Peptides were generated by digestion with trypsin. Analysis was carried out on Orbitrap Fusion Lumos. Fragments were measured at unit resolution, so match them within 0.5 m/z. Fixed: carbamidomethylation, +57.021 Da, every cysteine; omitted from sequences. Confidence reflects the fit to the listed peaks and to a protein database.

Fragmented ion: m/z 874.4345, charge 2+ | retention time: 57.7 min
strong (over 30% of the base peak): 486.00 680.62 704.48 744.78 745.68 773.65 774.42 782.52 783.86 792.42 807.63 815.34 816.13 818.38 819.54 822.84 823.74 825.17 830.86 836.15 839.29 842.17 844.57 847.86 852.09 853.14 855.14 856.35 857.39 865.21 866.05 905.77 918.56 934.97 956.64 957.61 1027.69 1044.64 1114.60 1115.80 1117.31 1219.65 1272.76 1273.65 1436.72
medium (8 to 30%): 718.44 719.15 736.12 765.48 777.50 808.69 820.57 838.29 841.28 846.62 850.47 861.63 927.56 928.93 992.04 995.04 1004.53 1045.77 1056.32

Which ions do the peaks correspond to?
704.48 is y(5)+ | 718.44 is y(12)++ | 782.52 is y(13)++ | 792.42 is b(8)+ | 819.54 is y(6)+ | 820.57 is y(6)+ isotope | 839.29 is y(14)++ | 956.64 is y(7)+ | 957.61 is y(7)+ isotope | 1027.69 is y(8)+ | 1044.64 is b(10)+ | 1045.77 is b(10)+ isotope | 1114.60 is y(9)+ | 1115.80 is y(9)+ isotope | 1272.76 is y(11)+ | 1273.65 is y(11)+ isotope

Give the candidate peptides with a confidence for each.
AIQYGTSAHDWMLRV
Confidence: 99%

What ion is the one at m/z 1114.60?
The ion observed at m/z 1114.60 is y(9)+. It represents the last 9 residues (SAHDWMLRV), charge 1+.

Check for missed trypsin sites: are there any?
Missed cleavage count: 1; located after R14.

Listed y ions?
y5, y6, y7, y8, y9, y11, y12, y13 and y14.

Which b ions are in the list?
b8 and b10.